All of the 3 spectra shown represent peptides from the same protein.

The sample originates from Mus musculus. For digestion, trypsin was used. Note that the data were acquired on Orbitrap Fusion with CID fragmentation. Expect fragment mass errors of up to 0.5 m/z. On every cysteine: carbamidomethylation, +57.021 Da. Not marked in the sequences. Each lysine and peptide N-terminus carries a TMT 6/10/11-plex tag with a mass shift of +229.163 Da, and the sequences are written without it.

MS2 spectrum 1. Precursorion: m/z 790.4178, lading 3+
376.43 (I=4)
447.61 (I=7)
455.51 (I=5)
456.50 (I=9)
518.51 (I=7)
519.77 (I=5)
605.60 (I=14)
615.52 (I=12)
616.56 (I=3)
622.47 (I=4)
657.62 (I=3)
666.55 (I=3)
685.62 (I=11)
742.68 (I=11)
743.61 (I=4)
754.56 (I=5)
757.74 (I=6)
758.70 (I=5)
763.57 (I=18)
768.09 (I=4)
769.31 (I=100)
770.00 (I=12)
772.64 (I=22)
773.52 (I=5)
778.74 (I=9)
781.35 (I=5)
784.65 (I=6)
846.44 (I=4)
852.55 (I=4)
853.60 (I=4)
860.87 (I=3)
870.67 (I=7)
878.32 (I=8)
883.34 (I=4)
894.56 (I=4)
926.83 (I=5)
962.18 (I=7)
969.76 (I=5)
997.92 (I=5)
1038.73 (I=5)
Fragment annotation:
376.43  y1 +K
447.61  y2 +A
518.51  y3 +A
605.60  y4 +S
742.68  y5 +H
870.67  y6 +Q
969.76  y7 +V
666.55  y11^2
878.32  y16^2
615.52  b4
1038.73  b9
883.34  b16^2
926.83  b17^2 +S
962.18  b18^2 +A
853.60  y6-17
616.56  b4 13C
743.61  y5 13C
Rank 1: SNPSPPSAAM[Oxidation]GSAVQHSAAK (confidence 0.99)

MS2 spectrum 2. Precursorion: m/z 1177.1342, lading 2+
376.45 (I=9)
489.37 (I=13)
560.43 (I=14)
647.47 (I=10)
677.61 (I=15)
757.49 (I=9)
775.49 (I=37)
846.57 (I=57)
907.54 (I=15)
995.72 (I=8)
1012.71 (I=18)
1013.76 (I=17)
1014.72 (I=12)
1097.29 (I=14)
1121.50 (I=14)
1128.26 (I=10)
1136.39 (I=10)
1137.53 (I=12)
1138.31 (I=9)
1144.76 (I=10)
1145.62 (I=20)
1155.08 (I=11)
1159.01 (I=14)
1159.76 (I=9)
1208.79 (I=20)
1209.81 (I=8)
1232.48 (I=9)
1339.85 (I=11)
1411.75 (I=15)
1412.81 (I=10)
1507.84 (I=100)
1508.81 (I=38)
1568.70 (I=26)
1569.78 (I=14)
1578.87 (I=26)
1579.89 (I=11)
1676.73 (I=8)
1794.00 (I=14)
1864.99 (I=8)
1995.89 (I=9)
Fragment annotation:
376.45  y1 +K
677.61  y4 +STL
907.54  y6 +TE
1208.79  y9 +STL
1339.85  y10 +M
1507.84  y12 +PA
1578.87  y13 +A
1794.00  y15 +SQ
560.43  b3 +QMA
647.47  b4 +S
775.49  b5 +Q
846.57  b6 +A
1145.62  b9 +PAM
757.49  b5-18
489.37  b2 or y2
1209.81  y9 13C
1508.81  y12 13C
1579.89  y13 13C
Rank 1: QMASQAPAMSTLTESTLK (confidence 0.99)

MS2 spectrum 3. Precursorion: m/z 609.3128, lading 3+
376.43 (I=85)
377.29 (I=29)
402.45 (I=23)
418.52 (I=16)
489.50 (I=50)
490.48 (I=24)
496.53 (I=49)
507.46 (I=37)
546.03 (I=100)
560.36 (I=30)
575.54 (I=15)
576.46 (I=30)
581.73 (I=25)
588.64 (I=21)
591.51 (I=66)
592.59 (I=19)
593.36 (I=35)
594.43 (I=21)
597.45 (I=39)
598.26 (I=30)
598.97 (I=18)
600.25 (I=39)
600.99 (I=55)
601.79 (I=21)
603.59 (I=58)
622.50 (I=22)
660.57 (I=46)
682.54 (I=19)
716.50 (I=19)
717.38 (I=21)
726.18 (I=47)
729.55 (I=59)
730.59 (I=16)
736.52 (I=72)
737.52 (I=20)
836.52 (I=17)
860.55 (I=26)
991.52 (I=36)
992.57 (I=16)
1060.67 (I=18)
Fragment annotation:
376.43  y1 +K
507.46  y2 +M
622.50  y3 +D
736.52  y4 +N
418.52  y5^2 +V
591.51  y9^2
716.50  b5
402.45  b6^2 +S
860.55  b7 +G
991.52  b8 +M
496.53  b8^2
546.03  b9^2 +V
660.57  b11^2 +ND
726.18  b12^2 +M
489.50  y2-18
377.29  y1 13C
737.52  y4 13C
992.57  b8 13C
Rank 1: VSNDASGMVNDMK (confidence 0.99)

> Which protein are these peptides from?
Nuclear pore complex protein Nup214 (Nup214, Q80U93).